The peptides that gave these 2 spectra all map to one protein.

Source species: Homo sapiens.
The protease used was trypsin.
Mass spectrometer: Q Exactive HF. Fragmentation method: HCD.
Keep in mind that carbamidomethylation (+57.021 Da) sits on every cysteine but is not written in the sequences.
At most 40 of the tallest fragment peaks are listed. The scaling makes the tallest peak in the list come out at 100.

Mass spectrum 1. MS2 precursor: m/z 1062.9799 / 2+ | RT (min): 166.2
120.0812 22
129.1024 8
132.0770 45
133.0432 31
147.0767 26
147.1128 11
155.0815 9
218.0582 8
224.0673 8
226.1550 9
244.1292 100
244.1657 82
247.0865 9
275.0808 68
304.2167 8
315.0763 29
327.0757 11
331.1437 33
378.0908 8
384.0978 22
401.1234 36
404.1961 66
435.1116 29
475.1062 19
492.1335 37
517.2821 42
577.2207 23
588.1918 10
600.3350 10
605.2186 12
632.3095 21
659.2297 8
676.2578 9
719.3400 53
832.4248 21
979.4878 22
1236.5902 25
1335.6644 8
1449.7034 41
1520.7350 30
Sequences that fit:
#1 NCCGLAGGVEQFISDICPK	secure, 99%
What each peak is: {"y2+": 244.17, "b2+": 275.08, "y3+": 404.20, "y6+": 719.34, "y4+": 517.28, "y13+": 1449.70, "b4+": 492.13, "internal CGL": 331.14, "C(cam) immonium": 133.04, "y14+": 1520.74, "b3+": 435.11, "y10+": 1236.59, "a5+": 577.22, "y8+": 979.49, "F immonium": 120.08, "y5+": 632.31, "y7+": 832.42, "b4-NH3+": 475.11, "b5+": 605.22, "y1+": 147.11, "b5-NH3+": 588.19, "y2-H2O+": 226.16, "a2+": 247.09, "b6+": 676.26, "y11+": 1335.66, "internal CCG": 378.09, "y1-H2O+": 129.10, "internal CG": 218.06, "b6-NH3+": 659.23}

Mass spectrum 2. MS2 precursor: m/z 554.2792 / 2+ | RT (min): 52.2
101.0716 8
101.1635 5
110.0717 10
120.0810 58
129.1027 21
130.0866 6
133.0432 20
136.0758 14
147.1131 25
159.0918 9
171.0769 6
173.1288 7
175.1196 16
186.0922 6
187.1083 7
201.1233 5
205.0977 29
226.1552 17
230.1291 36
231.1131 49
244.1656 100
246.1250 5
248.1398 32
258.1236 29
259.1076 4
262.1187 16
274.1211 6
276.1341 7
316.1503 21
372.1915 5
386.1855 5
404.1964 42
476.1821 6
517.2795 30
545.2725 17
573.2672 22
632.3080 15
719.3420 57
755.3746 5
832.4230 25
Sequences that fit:
#1 QFISDICPK	secure, 99%
What each peak is: {"y2+": 244.17, "F immonium": 120.08, "y6+": 719.34, "y3+": 404.20, "a2+": 248.14, "y4+": 517.28, "b2-H2O+": 258.12, "y7+": 832.42, "y1+": 147.11, "b5-H2O+": 573.27, "internal ISD": 316.15, "y1-H2O+": 129.10, "C(cam) immonium": 133.04, "precursor-H2O++": 545.27, "y2-H2O+": 226.16, "y5+": 632.31, "a1+": 101.07, "internal IS-CO": 173.13, "b2+": 276.13, "internal SDIC": 476.18, "y1-NH3+": 130.09, "internal IC": 274.12, "internal IC-CO": 246.13, "y3-H2O+": 386.19, "b3-NH3+": 372.19, "internal IS": 201.12, "b2-NH3+": 259.11}

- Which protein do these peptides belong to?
  CD9 antigen (CD9, P21926).

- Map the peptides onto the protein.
  NCCGLAGGVEQFISDICPK (151-169), QFISDICPK (161-169).

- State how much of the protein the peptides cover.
  19 of 228 amino acid residues (8%).